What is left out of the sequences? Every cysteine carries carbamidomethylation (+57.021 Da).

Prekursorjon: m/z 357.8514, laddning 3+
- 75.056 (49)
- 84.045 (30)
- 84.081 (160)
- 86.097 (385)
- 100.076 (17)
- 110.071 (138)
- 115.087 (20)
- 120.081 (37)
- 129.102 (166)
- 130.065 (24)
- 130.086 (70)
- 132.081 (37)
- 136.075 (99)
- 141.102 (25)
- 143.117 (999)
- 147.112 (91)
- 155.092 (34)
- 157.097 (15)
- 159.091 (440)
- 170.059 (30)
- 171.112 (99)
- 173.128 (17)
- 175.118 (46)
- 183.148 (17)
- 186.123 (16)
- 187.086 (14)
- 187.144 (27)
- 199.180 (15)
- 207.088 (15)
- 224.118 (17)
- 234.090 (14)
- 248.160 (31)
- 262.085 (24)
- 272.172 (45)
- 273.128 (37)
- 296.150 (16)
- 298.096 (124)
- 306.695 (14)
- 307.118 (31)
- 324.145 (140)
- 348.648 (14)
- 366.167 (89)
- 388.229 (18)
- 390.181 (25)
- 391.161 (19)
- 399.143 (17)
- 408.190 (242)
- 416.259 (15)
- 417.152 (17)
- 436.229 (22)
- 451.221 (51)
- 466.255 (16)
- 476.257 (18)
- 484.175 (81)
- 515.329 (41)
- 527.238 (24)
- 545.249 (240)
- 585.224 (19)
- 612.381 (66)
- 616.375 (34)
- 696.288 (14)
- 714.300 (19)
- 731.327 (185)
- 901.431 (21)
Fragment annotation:
84.081: K-17 immonium
86.097: L/I immonium
110.071: H immonium
129.102: y1-18
130.086: y1-17
143.117: a2
147.112: y1
157.097: internal VG
159.091: W immonium
171.112: b2
234.090: internal CT-28
248.160: y2
262.085: internal CT
273.128: y4^2
296.150: internal WH-28
298.096: internal HC
324.145: internal WH
366.167: y5^2
390.181: y3-18
391.161: y3-17
399.143: internal HCT
408.190: y3
451.221: y7^2
484.175: internal WHC
527.238: y4-18
545.249: y4
585.224: internal WHCT
714.300: y5-17
731.327: y5
901.431: y7
Plausible peptides: {"AVGIWHCTK": "near certain"}
Mods: only the fixed ones
Error: -0.7 ppm
Cleavages seen: 6 of 8
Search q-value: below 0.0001
Measured neutral mass: 1070.532 Da
Order not shown by the fragments: A1-V2, G3-I4

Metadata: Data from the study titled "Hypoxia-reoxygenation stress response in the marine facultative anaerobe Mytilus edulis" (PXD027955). The sample was obtained from Mytilus edulis. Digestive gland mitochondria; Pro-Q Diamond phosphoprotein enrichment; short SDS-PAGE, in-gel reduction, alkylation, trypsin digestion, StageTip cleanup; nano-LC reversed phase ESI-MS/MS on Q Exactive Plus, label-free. Recorded for this sample: material: digestive gland mitochondria; extract: phosphoprotein enrichment; treatment: hypoxia-reoxygenation (10 min anoxia, 15 min reoxygenation). Proteins were digested with trypsin.